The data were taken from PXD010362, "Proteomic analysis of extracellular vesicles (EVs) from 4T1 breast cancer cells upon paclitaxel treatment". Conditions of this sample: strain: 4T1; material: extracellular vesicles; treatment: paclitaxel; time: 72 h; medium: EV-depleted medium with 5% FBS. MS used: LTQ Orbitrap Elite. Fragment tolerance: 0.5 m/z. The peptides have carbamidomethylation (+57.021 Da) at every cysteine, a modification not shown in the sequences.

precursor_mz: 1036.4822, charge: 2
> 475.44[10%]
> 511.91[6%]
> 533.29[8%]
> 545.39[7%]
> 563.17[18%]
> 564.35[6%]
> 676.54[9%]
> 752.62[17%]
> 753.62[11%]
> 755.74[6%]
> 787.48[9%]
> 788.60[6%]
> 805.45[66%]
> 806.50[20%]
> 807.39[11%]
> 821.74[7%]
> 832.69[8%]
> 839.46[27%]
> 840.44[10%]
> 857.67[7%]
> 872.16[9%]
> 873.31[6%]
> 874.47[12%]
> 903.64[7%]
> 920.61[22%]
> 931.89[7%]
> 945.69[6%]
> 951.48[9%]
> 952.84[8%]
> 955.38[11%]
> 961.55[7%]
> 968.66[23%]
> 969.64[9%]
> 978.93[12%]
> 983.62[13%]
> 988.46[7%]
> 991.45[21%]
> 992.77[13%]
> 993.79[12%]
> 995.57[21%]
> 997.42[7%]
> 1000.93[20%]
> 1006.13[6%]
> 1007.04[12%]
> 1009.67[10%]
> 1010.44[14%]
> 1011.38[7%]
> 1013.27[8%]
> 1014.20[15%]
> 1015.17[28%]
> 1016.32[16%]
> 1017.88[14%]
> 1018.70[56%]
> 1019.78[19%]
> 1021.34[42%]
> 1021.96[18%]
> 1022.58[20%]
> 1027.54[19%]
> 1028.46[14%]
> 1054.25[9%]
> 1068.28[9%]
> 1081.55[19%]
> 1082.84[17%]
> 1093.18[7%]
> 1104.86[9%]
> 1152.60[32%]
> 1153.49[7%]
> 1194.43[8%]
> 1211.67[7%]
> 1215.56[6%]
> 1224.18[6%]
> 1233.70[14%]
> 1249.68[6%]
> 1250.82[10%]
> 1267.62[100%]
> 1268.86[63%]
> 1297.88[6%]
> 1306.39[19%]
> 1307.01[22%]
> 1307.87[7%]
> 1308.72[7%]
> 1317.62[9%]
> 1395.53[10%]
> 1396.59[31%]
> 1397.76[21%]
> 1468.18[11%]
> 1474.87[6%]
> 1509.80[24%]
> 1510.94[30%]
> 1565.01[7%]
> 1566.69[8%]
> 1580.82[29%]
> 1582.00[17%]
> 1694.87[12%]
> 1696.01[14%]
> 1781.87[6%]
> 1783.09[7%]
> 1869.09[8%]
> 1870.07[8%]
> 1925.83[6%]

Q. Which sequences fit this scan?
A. (-nh3)-QAQQERDELADEIANSSGK (prob. 0.99)

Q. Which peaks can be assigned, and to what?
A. y(7)+ 676.54 | y(8)+ 805.45 | y(9)+ 920.61 | y(10)+ 991.45 | y(12)+ 1233.70 | y(17)++ 945.69 | b(7)+ 839.46 | b(9)+ 1081.55 | b(10)+ 1152.60 | b(11)+ 1267.62 | b(12)+ 1396.59 | b(13)+ 1509.80 | b(14)+ 1580.82 | b(15)+ 1694.87 | b(16)+ 1781.87 | b(17)+ 1869.09 | b(18)+ 1925.83 | y(6)-H2O+ 545.39 | y(8)-H2O+ 787.48 | y(12)-H2O+ 1215.56 | b(8)-NH3+ 951.48 | b(11)-H2O+ 1249.68 | parent-H2O++ 1027.54 | y(8)-H2O+ iso1 788.60 | y(8)+ iso1 806.50 | b(7)+ iso1 840.44 | b(10)+ iso1 1153.49 | b(12)+ iso1 1397.76 | b(14)+ iso1 1582.00 | b(15)+ iso1 1696.01 | b(17)+ iso1 1870.07

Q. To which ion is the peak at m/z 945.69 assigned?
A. The ion at m/z 945.69 is y(17)++, corresponding to the last 17 residues (QQERDELADEIANSSGK), charge 2+.